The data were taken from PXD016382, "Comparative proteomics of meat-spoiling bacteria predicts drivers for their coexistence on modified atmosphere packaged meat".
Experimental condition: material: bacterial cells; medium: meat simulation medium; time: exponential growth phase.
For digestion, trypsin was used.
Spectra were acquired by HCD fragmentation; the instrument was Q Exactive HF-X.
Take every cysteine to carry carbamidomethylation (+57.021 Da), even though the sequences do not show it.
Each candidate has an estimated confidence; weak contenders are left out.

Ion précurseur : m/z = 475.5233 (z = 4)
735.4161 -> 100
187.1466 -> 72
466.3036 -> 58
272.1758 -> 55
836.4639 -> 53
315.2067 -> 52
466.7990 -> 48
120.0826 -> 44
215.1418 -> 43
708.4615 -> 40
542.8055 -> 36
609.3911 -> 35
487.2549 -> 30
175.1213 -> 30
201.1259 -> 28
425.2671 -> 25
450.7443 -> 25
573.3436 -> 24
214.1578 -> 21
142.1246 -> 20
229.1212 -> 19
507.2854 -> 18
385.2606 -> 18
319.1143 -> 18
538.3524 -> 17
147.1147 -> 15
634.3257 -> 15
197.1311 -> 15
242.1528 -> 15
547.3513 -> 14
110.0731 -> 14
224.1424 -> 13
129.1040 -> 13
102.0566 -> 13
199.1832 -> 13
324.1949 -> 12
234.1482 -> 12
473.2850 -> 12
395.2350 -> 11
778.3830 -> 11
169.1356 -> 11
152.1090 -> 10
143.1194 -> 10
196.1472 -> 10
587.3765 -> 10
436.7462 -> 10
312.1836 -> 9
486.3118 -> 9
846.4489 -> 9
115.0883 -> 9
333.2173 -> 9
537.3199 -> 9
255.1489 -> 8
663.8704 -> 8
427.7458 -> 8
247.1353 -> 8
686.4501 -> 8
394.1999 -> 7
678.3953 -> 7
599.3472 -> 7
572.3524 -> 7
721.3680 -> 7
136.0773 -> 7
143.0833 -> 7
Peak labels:
- y2+, 272.1758
- b11++, 542.8055
- y1+, 175.1213
- b9++, 450.7443
- y5+, 573.3436
- b10++, 507.2854
- y3+, 385.2606
- imm H, 110.0731
- b4-H2O++, 224.1424
- imm E, 102.0566
- a2+, 199.1832
- y4+, 486.3118
- y2-NH3+, 255.1489
- b13++, 663.8704
- b12++, 599.3472
Sequence: ILTHGGPSHLAIESTLPR
Certainty: confident, 98%
Modifications: none; Mass error: +14.0 ppm; Bonds covered: 9 of 17; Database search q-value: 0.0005; Protein match: PF03932 family protein CutC (cutC, A0AAW9JT84); Residues: 150-167; Observed mass: 1898.064 Da